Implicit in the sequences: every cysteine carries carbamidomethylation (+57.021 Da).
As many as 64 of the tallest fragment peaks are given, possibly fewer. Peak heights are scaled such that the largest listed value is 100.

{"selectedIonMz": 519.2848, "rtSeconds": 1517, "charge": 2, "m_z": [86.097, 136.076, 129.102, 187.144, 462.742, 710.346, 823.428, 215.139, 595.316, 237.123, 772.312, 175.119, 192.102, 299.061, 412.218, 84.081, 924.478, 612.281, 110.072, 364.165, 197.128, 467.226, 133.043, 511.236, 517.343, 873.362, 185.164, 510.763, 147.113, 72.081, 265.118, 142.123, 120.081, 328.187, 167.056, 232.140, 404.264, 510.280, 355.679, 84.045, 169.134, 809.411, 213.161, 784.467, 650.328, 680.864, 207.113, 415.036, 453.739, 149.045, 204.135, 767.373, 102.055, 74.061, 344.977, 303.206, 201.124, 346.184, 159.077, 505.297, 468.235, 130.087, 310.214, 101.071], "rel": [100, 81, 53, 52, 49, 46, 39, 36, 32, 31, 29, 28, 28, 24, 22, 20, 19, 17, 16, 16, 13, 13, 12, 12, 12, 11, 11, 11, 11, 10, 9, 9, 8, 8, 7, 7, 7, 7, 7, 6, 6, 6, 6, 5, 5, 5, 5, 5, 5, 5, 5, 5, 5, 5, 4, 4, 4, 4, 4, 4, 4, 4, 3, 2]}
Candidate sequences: {"ITIDKYER": 0.99}
Modified residues: none | Molecular formula: C46H76N12O15 | Monoisotopic mass: 1036.5553 Da | Intensity explained: 56% | Backbone bonds with an ion: 6 of 7 | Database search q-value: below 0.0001 | Measured neutral mass: 1036.555 Da
Fragment matches: immonium T 74.06, immonium E-H2O 84.05, immonium K-NH3 84.08, immonium L/I 86.10, immonium E 102.06, immonium Y 136.08, y1 175.12, a2 187.14, b2-H2O 197.13, b2 215.14, b3-H2O 310.21, y5++ 355.68, y6++ 412.22, y7-H2O++ 453.74, y7++ 462.74, y3 467.23, prec-H2O++ 510.28, y4 595.32, y5 710.35, y6 823.43, y7 924.48
Probable co-eluting peptide: YTCTFCGK (2+, m/z 518.72): y1 147.11, y2 204.14, b2 265.12, y3 364.17, y4 511.24, y5 612.28, y6 772.31, y7 873.36

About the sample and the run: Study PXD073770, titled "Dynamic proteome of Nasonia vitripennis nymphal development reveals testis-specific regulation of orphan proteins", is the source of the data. The sample comes from Nasonia vitripennis. The proteins were cleaved with trypsin. Acquisition was done on Q Exactive HF.